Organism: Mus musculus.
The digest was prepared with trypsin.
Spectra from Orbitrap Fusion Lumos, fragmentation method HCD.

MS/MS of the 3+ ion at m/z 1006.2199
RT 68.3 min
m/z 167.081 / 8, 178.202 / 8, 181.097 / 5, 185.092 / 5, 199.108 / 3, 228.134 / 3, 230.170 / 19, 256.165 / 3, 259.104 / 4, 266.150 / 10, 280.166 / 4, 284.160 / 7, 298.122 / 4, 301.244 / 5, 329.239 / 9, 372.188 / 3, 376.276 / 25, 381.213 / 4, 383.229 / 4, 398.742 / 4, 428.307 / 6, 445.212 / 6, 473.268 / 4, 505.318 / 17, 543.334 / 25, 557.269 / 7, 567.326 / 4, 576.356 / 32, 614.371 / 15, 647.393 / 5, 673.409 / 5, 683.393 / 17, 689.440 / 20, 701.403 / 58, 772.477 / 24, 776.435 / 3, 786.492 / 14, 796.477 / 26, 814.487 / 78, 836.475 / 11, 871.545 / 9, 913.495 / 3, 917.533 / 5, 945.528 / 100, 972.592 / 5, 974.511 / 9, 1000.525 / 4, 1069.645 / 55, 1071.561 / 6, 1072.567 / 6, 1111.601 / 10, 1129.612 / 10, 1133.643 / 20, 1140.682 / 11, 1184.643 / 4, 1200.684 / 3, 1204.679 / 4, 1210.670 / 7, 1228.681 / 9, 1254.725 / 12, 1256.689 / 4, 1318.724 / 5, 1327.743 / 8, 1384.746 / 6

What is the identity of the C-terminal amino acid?
Lysine (K).

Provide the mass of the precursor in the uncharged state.
Neutral mass: 3015.638 Da; formula: (m/z − 1.00728) × 3.

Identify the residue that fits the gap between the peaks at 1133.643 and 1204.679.
gap=71.036; residue=alanine (A); residue mass=71.037

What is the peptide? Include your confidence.
#1 (tmt)-VVDASIMPSVVSGNLNAPTVM(ox)IAEK(tmt) | 99%

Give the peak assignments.
945.528 (b7) | 814.487 (b6) | 701.403 (b5) | 1069.645 (y8-CH4SO) | 576.356 (y3) | 796.477 (b6-H2O) | 376.276 (y1) | 543.334 (b3) | 772.477 (y5-CH4SO) | 1133.643 (y8) | 689.440 (y4) | 230.170 (intact tag) | 505.318 (y2) | 683.393 (b5-H2O) | 614.371 (b4) | 786.492 (a6) | 1254.725 (y10-CH4SO) | 836.475 (y5) | 1140.682 (y9-CH4SO) | 1129.612 (b9) | 1111.601 (b9-H2O) | 266.150 (int(PSV-H2O)) | 1228.681 (b10) | 329.239 (b1) | 871.545 (y6-CH4SO) | 1327.743 (b11) | 167.081 (int(PS-H2O)) | 1210.670 (b10-H2O) | 284.160 (int(PSV)) | 428.307 (b2) | 445.212 (int(PTVM(ox))) | 185.092 (int(PS)) | 1318.724 (y10) | 673.409 (a5) | 972.592 (y7-CH4SO) | 301.244 (a1) | 181.097 (int(PT-H2O)) | 917.533 (y6-H2O) | 383.229 (int(PSVV)) | 280.166 (y3-NH3++) | 567.326 (y8++) | 1204.679 (y9) | 259.104 (int(SGN)) | 228.134 (int(NL)) | 372.188 (int(SGNL)) | 199.108 (int(PT)) | 1200.684 (a10)

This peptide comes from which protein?
Choline dehydrogenase, mitochondrial (Chdh, Q8BJ64), residues 544 to 568.

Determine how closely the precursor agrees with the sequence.
The expected m/z is 1006.2203, making the error -0.4 ppm.

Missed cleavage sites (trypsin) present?
None.

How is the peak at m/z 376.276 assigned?
m/z 376.276: y1, the last residue (K), charge 1+.